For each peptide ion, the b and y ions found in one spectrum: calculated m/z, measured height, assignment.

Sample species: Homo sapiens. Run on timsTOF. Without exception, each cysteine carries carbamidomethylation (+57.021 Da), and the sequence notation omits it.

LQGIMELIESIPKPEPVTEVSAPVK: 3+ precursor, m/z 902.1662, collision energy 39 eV
299.171 25 (b3); 412.255 64 (b4); 600.372 44 (y6);
690.890 92 (y13 2+); 795.959 58 (y15 2+); 839.475 100 (y16 2+);
898.507 94 (b8); 1147.122 62 (y21 2+); 1232.174 74 (y23 2+)

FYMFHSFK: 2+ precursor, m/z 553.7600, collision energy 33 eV
311.139 26 (b2); 381.213 9 (y3); 518.272 27 (y4);
665.341 43 (y5); 726.307 15 (b5); 796.381 100 (y6);
959.444 24 (y7)

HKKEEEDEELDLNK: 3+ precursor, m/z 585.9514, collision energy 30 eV
261.156 38 (y2); 266.161 41 (b2); 326.674 37 (b5 2+);
374.240 100 (y3); 391.196 35 (b6 2+); 448.709 49 (b7 2+);
489.267 15 (y4); 513.230 48 (b8 2+); 523.299 17 (b4);
577.752 55 (b9 2+); 602.351 67 (y5); 634.294 43 (b10 2+);
652.341 49 (b5); 691.807 68 (b11 2+); 731.393 33 (y6);
745.846 40 (y12 2+); 748.349 93 (b12 2+); 781.384 37 (b6);
805.371 51 (b13 2+); 809.894 57 (y13 2+); 860.436 33 (y7);
896.411 47 (b7); 975.463 31 (y8); 1025.453 5 (b8);
1154.496 24 (b9); 1382.607 14 (b11)

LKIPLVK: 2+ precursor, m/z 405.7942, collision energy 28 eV
242.186 26 (b2); 246.181 62 (y2); 355.270 35 (b3);
359.265 5 (y3); 452.323 15 (b4); 456.318 80 (y4);
569.402 100 (y5); 697.497 36 (y6)

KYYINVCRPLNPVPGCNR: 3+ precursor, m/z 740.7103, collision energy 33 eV
455.229 60 (b3); 549.282 52 (b8 2+); 562.287 77 (y10 2+);
568.313 100 (b4); 603.267 29 (y5); 682.356 58 (b5);
711.372 58 (b11 2+); 720.353 67 (y12 2+); 769.888 41 (y13 2+);
799.388 62 (y7); 809.432 67 (b13 2+); 826.909 11 (y14 2+);
883.451 46 (y15 2+); 964.983 71 (y16 2+); 966.485 58 (b16 2+);
1046.514 67 (y17 2+); 1123.568 38 (y10)